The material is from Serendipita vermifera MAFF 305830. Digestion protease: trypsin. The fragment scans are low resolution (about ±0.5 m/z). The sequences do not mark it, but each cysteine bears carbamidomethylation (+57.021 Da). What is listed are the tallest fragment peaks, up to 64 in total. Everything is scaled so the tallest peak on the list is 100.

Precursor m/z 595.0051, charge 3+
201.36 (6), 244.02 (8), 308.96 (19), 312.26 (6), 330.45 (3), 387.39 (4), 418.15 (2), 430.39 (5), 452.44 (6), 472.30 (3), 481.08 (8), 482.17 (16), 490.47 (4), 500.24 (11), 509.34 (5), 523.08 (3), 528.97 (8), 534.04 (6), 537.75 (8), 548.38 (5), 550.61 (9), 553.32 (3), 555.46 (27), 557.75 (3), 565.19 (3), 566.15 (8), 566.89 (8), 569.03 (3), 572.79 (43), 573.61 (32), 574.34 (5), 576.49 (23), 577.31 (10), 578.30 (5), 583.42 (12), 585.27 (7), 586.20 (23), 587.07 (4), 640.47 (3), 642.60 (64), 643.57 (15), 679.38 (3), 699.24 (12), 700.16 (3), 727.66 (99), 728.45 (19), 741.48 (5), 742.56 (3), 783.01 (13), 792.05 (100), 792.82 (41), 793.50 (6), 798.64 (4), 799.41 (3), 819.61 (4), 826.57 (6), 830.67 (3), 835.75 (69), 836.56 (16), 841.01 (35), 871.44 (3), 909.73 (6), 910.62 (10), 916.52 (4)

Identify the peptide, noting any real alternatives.
ISEGIINPELEAEIKK
Confidence: very strong, 99%

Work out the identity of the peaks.
y9++ (528.97); y10++ (586.20); y11++ (642.60); y13++ (727.66); y14++ (792.05); y15++ (835.75); b5 (500.24); y14-H2O++ (783.01); b5-H2O (482.17)